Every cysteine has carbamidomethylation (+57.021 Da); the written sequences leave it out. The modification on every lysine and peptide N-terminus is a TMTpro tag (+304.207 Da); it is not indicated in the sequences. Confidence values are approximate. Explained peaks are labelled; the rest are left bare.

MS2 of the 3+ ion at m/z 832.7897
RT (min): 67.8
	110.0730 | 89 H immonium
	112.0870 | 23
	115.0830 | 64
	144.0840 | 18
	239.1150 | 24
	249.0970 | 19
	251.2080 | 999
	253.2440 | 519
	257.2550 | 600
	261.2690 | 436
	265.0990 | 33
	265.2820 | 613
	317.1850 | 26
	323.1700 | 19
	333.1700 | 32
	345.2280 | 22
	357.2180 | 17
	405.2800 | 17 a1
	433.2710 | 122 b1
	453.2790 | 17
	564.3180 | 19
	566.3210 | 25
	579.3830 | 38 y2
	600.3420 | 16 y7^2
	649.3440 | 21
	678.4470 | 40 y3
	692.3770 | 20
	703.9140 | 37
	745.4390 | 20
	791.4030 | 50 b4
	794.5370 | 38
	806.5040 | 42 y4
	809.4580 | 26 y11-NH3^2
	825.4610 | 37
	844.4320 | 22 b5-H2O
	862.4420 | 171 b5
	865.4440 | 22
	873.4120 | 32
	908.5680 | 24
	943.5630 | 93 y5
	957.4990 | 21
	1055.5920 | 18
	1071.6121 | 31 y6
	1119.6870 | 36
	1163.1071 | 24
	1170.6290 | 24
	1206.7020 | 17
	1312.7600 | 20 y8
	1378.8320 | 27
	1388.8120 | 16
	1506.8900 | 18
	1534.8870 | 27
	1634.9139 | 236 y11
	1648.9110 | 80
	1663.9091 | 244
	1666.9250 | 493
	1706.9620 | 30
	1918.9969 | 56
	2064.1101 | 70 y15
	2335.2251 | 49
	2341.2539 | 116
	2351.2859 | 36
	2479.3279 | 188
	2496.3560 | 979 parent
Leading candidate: QPCTAPPQLQQHQVKQ
Conf.: probable, 90%
Modified residues: only the fixed ones; Theoretical neutral mass: 2495.3564 Da; Precursor mass error: -3.7 ppm; Intensity explained: 28%; Cleavages seen: 10 of 15; Cleavage: one end was not made by the enzyme

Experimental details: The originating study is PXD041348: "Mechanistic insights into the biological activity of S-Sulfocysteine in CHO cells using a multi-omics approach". Sample origin: Cricetulus griseus. Experimental condition: run type: fraction series; strain: CHO-K1 GS; material: cells; extract: tryptic peptides, high pH reversed-phase fraction; fraction: fraction 3. The digestion used trypsin. For these measurements the instrument was timsTOF Pro.